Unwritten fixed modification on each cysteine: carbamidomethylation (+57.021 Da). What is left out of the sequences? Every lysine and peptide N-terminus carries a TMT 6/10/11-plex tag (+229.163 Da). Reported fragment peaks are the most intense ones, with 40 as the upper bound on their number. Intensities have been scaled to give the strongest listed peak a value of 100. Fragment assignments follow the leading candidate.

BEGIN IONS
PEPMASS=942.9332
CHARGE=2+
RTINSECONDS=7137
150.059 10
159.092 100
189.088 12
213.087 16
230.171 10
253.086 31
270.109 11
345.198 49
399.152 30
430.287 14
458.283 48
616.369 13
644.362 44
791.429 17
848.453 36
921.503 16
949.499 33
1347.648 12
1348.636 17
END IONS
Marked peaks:
253.086,y2 +SM[+15.9949]
345.198,b1 +D
458.283,b2 +I
644.362,b3 +W
791.429,b4 +F
848.453,b5 +G
949.499,b6 +T
1347.648,b10
189.088,y2-CH4SO
430.287,a2
616.369,a3
921.503,a6
213.087,int. PD
270.109,int. PDG
399.152,int. PDGE
159.092,W immonium
230.171,whole tag
Best candidate: DIWFGTPDGEWVSM[+15.9949]
Probability: 75%
Other candidates: DIWFGTPDGEW[+15.9949]VSM - 20%
Protein's organism: Danio rerio; Precursor neutral mass: 1883.852 Da

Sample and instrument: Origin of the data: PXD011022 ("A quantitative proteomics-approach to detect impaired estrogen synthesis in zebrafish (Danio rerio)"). Sample source (organism): Danio rerio. Experimental condition: material: liver; time: 21 days exposure. Proteins were proteolysed with trypsin. Instrument: Q Exactive.